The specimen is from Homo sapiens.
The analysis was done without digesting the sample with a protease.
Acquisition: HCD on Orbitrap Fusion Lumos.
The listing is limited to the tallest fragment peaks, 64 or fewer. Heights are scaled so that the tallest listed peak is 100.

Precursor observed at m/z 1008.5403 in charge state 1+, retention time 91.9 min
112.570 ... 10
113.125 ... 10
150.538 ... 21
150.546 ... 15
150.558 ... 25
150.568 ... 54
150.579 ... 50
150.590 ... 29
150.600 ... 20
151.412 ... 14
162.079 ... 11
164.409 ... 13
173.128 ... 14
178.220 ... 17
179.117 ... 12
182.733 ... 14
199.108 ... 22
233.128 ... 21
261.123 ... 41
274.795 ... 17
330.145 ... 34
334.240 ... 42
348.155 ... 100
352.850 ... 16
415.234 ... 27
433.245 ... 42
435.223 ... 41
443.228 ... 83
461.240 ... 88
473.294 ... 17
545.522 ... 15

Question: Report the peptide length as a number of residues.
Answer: Its length is 9 residues.

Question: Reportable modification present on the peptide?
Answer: No, none.

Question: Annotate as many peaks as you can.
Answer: 435.223 (y4), 261.123 (b2), 348.155 (b3), 461.240 (b4), 443.228 (b4-H2O), 233.128 (a2), 433.245 (a4), 199.108 (int(PT))

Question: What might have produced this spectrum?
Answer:
1. PYSLIPTAF (strong)

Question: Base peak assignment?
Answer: m/z 348.155 represents b3, namely the first 3 residues (PYS), charge 1+.

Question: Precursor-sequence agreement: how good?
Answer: Error in ppm: +0.2 (calculated m/z 1008.5401).

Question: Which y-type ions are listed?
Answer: y4.

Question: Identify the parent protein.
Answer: Ectoderm-neural cortex protein 1 (ENC1, O14682), residues 572 to 580; it is shared, with other genes numbering 1.